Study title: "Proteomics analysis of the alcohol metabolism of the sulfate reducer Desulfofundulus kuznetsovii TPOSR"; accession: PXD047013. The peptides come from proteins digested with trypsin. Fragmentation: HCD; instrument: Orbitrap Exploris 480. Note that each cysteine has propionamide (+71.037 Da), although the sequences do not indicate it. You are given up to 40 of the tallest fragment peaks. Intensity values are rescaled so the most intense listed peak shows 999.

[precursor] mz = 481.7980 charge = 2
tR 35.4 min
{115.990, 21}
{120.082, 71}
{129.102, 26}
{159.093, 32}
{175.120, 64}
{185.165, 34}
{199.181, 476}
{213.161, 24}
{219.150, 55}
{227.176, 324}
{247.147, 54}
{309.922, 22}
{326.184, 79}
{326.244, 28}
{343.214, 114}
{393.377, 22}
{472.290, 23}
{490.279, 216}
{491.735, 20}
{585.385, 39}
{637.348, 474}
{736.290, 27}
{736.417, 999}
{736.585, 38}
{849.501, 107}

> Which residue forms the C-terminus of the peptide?
Arginine (R)

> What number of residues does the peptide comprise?
The peptide is 8 residues long.

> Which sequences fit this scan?
IIVFFPAR
Estimated confidence: 99%

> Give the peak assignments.
120.082: immonium F
175.120: y1
185.165: int IV-CO
199.181: a2
213.161: int IV
219.150: int VF-CO
227.176: b2
247.147: int VF
326.184: y3-NH3
326.244: b3
343.214: y3
490.279: y4
637.348: y5
736.417: y6
849.501: y7

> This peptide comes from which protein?
Threonine synthase (SAMN02745219_00187, A0A1M6ALV0, Desulfofundulus thermosubterraneus), residues 163 to 170.

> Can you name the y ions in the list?
y1, y3, y4, y5, y6 and y7.

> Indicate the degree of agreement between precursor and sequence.
The deviation from the calculated m/z of 481.7947 is +6.8 ppm.

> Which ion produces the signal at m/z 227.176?
The peak at m/z 227.176 is b2: the first 2 residues (II), charge 1+.